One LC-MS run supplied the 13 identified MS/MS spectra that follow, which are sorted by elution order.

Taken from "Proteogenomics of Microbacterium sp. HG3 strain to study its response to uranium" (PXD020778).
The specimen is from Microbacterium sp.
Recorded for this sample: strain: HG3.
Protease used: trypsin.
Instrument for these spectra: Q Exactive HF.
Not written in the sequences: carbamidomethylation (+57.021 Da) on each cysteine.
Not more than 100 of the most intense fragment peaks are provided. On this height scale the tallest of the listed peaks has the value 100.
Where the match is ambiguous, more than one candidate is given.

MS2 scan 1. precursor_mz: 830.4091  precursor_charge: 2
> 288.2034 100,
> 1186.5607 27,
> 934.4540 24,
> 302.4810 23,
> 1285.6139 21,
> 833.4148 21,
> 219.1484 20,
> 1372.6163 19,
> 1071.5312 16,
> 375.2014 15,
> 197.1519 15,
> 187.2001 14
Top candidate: FVQVDHTGSTNADLR 0.90
Calculated mass: 1658.8012 Da | Measured neutral mass: 1658.804 Da
Interpreted peaks: 219.15 a2, 288.20 y2, 375.20 b3, 833.41 y8, 934.45 y9, 1071.53 y10, 1186.56 b11, 1285.61 y12, 1372.62 b13

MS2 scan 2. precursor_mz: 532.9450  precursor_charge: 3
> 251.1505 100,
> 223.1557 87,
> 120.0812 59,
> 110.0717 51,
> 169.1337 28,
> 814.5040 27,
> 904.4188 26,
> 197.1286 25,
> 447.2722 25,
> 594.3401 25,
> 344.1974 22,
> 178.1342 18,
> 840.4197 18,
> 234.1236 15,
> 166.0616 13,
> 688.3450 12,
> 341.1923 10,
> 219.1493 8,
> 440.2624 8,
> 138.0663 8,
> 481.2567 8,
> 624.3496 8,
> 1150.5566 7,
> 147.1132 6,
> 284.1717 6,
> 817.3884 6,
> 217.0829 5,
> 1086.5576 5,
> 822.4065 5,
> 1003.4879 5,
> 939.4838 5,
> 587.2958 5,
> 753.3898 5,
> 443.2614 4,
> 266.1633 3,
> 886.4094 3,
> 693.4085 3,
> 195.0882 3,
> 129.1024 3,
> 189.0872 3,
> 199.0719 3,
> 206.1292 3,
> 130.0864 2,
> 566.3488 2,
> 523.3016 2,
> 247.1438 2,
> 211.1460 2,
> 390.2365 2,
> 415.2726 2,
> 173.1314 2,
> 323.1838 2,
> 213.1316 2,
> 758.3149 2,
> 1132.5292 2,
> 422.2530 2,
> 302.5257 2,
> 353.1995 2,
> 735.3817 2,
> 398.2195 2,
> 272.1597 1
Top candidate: HIPVFVSETM(+15.99)VGHK 0.99
Calculated mass: 1595.8130 Da | Measured neutral mass: 1595.813 Da
Interpreted peaks: 110.07 imm. H, 120.08 imm. F, 129.10 y1-H2O, 130.09 y1-NH3, 147.11 y1, 169.13 int. PV-CO, 189.09 int. SE-CO, 195.09 int. GH, 197.13 int. PV, 199.07 int. SE-H2O, 211.15 int. IP, 217.08 int. SE, 219.15 int. VF-CO, 223.16 a2, 247.14 int. VF, 251.15 b2, 266.16 y2-H2O, 284.17 y2, 323.18 y3-H2O, 341.19 y3, 344.20 int. PVF, 422.25 y4-H2O, 440.26 y4, 447.27 b4, 523.30 y5-CH4SO, 566.35 a5, 587.30 y5, 594.34 b5, 624.35 y6-CH4SO, 688.35 y6, 693.41 b6, 753.39 y7-CH4SO, 817.39 y7, 840.42 y8-CH4SO, 886.41 y8-H2O, 904.42 y8, 939.48 y9-CH4SO, 1003.49 y9, 1086.56 y10-CH4SO, 1150.56 y10

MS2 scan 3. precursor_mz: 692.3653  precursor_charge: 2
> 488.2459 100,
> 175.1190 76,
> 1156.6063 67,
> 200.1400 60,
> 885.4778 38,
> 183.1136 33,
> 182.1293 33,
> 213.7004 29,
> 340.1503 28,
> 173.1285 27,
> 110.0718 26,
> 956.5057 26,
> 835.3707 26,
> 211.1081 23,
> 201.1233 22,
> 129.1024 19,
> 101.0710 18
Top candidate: QVEAAGNLLPTDR 0.90
Calculated mass: 1382.7154 Da | Measured neutral mass: 1382.716 Da
Interpreted peaks: 101.07 a1, 175.12 y1, 200.14 a2, 211.11 b2-NH3, 340.15 b3-NH3, 488.25 y4, 885.48 y8

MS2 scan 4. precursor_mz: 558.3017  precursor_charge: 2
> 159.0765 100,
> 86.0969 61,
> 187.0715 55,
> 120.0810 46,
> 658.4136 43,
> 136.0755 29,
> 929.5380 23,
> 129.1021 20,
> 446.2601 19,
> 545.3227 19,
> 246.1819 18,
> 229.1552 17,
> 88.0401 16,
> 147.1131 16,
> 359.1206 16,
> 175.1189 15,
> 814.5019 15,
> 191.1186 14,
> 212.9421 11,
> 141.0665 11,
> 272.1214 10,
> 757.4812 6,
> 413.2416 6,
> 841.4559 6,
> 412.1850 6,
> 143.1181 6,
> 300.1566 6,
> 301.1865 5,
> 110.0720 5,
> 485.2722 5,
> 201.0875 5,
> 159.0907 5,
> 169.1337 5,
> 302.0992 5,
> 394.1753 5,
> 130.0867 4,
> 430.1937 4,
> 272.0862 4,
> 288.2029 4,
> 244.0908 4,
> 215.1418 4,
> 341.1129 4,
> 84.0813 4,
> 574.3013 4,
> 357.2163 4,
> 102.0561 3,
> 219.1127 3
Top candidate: DADGVLVAEVK 0.99
Calculated mass: 1114.5870 Da | Measured neutral mass: 1114.589 Da
Interpreted peaks: 84.08 imm. K-NH3, 86.10 imm. L/I, 88.04 a1, 102.06 imm. E, 129.10 y1-H2O, 130.09 y1-NH3, 147.11 y1, 159.08 a2, 187.07 b2, 201.09 int. AE, 229.16 y2-NH3, 244.09 int. ADG, 246.18 y2, 300.16 int. VAE, 302.10 b3, 341.11 b4-H2O, 357.22 y3-H2O, 359.12 b4, 413.24 int. LVAE, 446.26 y4, 545.32 y5, 658.41 y6, 757.48 y7, 814.50 y8, 929.54 y9

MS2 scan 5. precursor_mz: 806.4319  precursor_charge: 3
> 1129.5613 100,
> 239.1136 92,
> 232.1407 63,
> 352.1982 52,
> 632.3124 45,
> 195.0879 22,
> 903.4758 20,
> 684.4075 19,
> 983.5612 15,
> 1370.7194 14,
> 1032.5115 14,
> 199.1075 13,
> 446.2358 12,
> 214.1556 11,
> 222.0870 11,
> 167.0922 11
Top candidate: THLVHDKLELTPEGTIWVDGR at M+1 0.90
Calculated mass: 2415.2547 Da | Measured neutral mass: 2416.274 Da (M+1 peak)
Interpreted peaks: 199.11 int. TP, 232.14 y2, 239.11 b2, 352.20 b3, 446.24 y4, 632.31 y5, 903.48 y8, 1032.51 y9, 1129.56 y10

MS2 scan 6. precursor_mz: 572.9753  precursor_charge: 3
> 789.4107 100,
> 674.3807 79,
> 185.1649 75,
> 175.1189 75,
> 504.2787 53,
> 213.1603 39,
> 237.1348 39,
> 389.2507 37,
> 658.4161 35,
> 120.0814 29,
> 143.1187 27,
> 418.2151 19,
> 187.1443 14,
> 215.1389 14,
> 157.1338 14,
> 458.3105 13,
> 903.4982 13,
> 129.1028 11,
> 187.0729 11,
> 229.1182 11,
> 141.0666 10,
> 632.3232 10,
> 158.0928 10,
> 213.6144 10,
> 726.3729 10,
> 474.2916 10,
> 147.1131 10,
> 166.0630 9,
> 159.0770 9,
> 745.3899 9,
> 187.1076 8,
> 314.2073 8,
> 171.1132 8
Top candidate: VLTSGGASAAIDGIDTLR 0.90
Calculated mass: 1715.9054 Da | Measured neutral mass: 1715.904 Da
Interpreted peaks: 141.07 int. AS-H2O, 143.12 int. GI-CO, 158.09 y1-NH3, 159.08 int. AS, 171.11 int. GI, 175.12 y1, 185.16 a2, 187.14 int. LT-CO, 213.16 b2, 215.14 int. LT, 229.12 int. ID, 314.21 b3, 389.25 y3, 504.28 y4, 674.38 y6, 726.37 b9-H2O, 789.41 y7

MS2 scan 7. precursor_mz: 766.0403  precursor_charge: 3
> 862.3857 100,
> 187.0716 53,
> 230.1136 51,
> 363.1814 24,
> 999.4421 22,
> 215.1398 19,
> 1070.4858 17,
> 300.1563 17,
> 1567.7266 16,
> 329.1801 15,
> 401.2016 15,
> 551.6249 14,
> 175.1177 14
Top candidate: GELTQVTPSEALAHPTWDMGR 0.90
Calculated mass: 2295.0954 Da | Measured neutral mass: 2295.099 Da
Interpreted peaks: 175.12 y1, 187.07 b2, 215.14 int. LT, 230.11 int. TQ, 300.16 b3, 329.18 int. TQV, 363.18 y3, 401.20 b4, 862.39 y7, 999.44 y8, 1070.49 y9, 1567.73 y14

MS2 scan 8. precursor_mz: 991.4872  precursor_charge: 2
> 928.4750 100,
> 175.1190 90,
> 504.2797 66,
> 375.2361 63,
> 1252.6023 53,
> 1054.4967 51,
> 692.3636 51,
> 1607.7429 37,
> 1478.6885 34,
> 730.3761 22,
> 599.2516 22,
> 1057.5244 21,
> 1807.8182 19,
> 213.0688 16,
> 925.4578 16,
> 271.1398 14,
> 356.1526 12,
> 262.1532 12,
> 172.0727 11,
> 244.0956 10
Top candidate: (-17.03)-QMLQDLGREPTPEELSR 0.99
Calculated mass: 1980.9575 Da | Measured neutral mass: 1980.960 Da
Interpreted peaks: 175.12 y1, 244.10 int. QD, 262.15 y2, 375.24 y3, 504.28 y4, 599.25 b5, 692.36 y12^2, 730.38 y6, 925.46 b8, 928.48 y8, 1054.50 b9, 1057.52 y9, 1252.60 b11, 1478.69 b13, 1607.74 b14

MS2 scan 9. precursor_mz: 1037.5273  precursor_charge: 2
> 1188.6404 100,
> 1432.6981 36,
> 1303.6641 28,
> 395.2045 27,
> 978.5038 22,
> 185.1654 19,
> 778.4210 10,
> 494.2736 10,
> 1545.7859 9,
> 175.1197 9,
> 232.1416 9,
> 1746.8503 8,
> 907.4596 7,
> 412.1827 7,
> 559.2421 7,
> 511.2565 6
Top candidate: IVDGGSLEDPIAENGLVYGR 0.99
Calculated mass: 2073.0378 Da | Measured neutral mass: 2073.040 Da
Interpreted peaks: 175.12 y1, 185.17 a2, 232.14 y2, 395.20 y3, 494.27 y4, 511.26 b6-H2O, 778.42 y7, 907.46 y8, 978.50 y9, 1188.64 y11, 1303.66 y12, 1432.70 y13, 1545.79 y14, 1746.85 y17

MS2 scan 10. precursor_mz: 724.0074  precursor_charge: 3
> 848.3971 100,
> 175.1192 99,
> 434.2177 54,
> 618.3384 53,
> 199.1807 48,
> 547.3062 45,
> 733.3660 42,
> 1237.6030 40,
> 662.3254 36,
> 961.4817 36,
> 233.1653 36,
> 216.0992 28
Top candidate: IFAWATSTDSEIDDALMQR 0.90
Calculated mass: 2169.0048 Da | Measured neutral mass: 2169.000 Da
Interpreted peaks: 175.12 y1, 233.17 a2, 434.22 y3, 547.31 y4, 618.34 y5, 733.37 y6, 848.40 y7, 961.48 y8

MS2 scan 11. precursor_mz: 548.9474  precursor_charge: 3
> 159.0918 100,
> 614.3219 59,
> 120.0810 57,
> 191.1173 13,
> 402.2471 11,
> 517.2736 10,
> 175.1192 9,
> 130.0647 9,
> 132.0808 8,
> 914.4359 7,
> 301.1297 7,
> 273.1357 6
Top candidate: AFWNLVNWPDVQR 0.90
Calculated mass: 1643.8209 Da | Measured neutral mass: 1643.820 Da
Interpreted peaks: 120.08 imm. F, 159.09 imm. W, 175.12 y1, 191.12 a2, 273.14 int. WN-CO, 301.13 int. WN, 402.25 y3, 517.27 y4, 614.32 y5

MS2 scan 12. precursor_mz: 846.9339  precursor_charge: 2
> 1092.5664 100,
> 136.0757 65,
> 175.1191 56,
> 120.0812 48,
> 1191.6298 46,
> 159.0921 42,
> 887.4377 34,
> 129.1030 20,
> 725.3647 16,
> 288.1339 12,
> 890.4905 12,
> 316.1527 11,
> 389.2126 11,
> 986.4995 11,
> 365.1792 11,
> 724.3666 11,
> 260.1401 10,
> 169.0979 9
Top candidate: VDTWVSDAAVFLVDR 0.90
Calculated mass: 1691.8519 Da | Measured neutral mass: 1691.853 Da
Interpreted peaks: 120.08 imm. F, 159.09 imm. W, 175.12 y1, 260.14 int. TW-CO, 288.13 int. TW, 316.15 b3, 389.21 y3, 1092.57 y10, 1191.63 y11

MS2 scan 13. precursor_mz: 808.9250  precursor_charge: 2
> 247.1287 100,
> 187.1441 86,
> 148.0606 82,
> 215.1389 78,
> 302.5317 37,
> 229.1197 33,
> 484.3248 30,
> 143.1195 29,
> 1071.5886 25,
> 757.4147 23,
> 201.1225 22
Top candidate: TILDSVQSNLEAVVE 0.90
Calculated mass: 1615.8305 Da | Measured neutral mass: 1615.835 Da
Interpreted peaks: 148.06 y1, 187.14 a2, 215.14 b2, 229.12 y2-H2O, 247.13 y2, 757.41 b7